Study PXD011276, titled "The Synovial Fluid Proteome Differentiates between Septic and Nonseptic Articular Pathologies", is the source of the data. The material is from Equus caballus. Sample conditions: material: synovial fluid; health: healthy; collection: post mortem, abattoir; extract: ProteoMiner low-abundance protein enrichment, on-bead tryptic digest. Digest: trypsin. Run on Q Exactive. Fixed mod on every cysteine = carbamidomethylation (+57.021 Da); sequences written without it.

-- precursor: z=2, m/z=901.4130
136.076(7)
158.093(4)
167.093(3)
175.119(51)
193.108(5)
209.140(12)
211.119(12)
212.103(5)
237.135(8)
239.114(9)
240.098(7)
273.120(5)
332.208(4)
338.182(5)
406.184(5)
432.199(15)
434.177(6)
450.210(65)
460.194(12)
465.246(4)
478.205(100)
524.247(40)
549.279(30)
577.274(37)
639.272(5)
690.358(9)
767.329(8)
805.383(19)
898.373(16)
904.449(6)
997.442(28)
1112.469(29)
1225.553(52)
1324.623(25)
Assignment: (pyro)-QQTHVLDVMQDSFDR
How sure: firm, 99%
Chemical formula: C76H116N22O27S | Monoisotopic mass: 1800.8101 Da | Matched intensity: 93% | Bond coverage: 10 of 14 | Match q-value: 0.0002 | Protein: Clusterin (CLU, Q29482) | Protein positions: 167-181 | Neutral mass: 1800.811 Da
Fragment annotation:
136.076(7) = ?
158.093(4) = y1-NH3
167.093(3) = ?
175.119(51) = y1
193.108(5) = ?
209.140(12) = HV-CO internal
211.119(12) = TH-CO internal
212.103(5) = a2
237.135(8) = HV internal
239.114(9) = TH internal
240.098(7) = b2
273.120(5) = y2-NH3
332.208(4) = ?
338.182(5) = THV internal
406.184(5) = ?
432.199(15) = ?
434.177(6) = ?
450.210(65) = a4
460.194(12) = b4-H2O
465.246(4) = HVLD internal
478.205(100) = b4
524.247(40) = y4
549.279(30) = a5
577.274(37) = b5
639.272(5) = y5
690.358(9) = b6
767.329(8) = y6
805.383(19) = b7
898.373(16) = y7
904.449(6) = b8
997.442(28) = y8
1112.469(29) = y9
1225.553(52) = y10
1324.623(25) = y11